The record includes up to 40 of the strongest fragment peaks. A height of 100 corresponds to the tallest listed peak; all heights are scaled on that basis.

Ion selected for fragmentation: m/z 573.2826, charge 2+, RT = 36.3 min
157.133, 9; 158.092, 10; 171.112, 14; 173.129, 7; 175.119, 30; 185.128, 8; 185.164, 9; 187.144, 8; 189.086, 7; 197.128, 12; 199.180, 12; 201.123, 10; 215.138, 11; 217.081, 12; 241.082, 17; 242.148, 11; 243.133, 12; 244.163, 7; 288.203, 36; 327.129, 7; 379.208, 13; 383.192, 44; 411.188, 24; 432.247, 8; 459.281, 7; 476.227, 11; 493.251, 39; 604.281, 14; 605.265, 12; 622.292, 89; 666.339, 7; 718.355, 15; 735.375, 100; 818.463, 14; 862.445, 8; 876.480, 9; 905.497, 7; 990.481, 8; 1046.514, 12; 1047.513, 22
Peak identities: 158.092 y1-NH3; 171.112 GL internal; 175.119 y1; 215.138 LE-CO internal; 241.082 b2; 243.133 LE internal; 379.208 y3; 383.192 a4; 411.188 b4; 476.227 y4-NH3; 493.251 y4; 604.281 y5-H2O; 605.265 y5-NH3; 622.292 y5; 718.355 y6-NH3; 735.375 y6
What it could be: {"(-17.03)-QEGLLENGFR": "99%"}
Calculated mass: 1144.5513 Da; Share of listed intensity explained: 64%

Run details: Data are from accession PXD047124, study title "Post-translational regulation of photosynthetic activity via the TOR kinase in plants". Species sampled: Nicotiana benthamiana. Conditions of this sample: material: leaf; treatment: biotin labelling; extract: streptavidin enrichment of biotinylated proteins. The enzyme used for digestion was trypsin. The instrument was Q Exactive, and the fragmentation method was HCD.